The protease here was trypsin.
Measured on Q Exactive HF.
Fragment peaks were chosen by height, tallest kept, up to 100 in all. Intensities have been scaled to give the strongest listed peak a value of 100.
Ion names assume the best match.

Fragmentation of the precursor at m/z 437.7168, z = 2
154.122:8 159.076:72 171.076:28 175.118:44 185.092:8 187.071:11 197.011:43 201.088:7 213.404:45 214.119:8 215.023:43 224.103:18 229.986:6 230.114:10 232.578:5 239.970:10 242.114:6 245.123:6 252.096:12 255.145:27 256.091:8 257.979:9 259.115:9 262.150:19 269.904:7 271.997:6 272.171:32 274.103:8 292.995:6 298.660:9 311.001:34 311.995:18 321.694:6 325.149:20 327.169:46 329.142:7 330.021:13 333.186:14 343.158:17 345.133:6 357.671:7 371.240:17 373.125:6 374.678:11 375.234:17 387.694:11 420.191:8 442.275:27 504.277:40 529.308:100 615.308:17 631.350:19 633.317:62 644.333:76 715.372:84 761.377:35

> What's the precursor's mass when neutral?
Applying (m/z − 1.00728) × 2 yields 873.419 Da.

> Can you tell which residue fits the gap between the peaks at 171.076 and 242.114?
With a residue mass of 71.037, alanine (A) matches the gap of 71.038.

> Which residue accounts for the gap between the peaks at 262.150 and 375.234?
For a gap of 113.084, the match is leucine or isoleucine (L/I), with residue mass 113.084.

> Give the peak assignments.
[(175.118, "y1 +R"), (262.150, "y2 +S"), (375.234, "y3 +L"), (504.277, "y4 +E"), (633.317, "y5 +E"), (761.377, "y7 +GA"), (171.076, "b2 +(+42.01)-AG"), (242.114, "b3 +A"), (245.123, "y2-NH3"), (615.308, "y5-H2O"), (224.103, "b3-H2O"), (214.119, "a3")]

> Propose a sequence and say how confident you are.
(+42.01)-AGAEELSR
Probability correct: 99%
Lower-ranked matches: -

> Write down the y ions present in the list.
y1, y2, y3, y4, y5 and y7.

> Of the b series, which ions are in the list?
b2 and b3.

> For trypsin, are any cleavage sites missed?
No missed cleavages.

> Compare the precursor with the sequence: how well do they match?
By calculation the m/z is 437.7169, which means an error of -0.2 ppm.